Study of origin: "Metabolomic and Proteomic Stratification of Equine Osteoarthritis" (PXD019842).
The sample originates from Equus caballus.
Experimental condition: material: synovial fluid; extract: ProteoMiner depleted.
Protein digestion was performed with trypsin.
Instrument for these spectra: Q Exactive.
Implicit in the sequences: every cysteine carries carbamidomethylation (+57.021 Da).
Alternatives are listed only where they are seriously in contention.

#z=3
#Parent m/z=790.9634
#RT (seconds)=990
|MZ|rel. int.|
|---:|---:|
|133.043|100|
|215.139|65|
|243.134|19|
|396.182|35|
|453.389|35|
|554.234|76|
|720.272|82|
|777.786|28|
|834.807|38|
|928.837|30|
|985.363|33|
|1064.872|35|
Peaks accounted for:
  133.043 imm C(cam)
  215.139 a2
  243.134 b2
  396.182 y6^2
  554.234 y9^2
  720.272 y12^2
  777.786 y13^2
  834.807 y14^2
  1064.872 y18^2
Call: LECNGENDCGDNSDERNCGR
Confidence: high
Alternatives: none found
Monoisotopic mass: 2369.8655 Da
Backbone bonds with an ion: 6 of 19
Protein match: Complement component C6 (C6, A0A5F5PZ48)
Protein positions: 176-195
Species: Equus caballus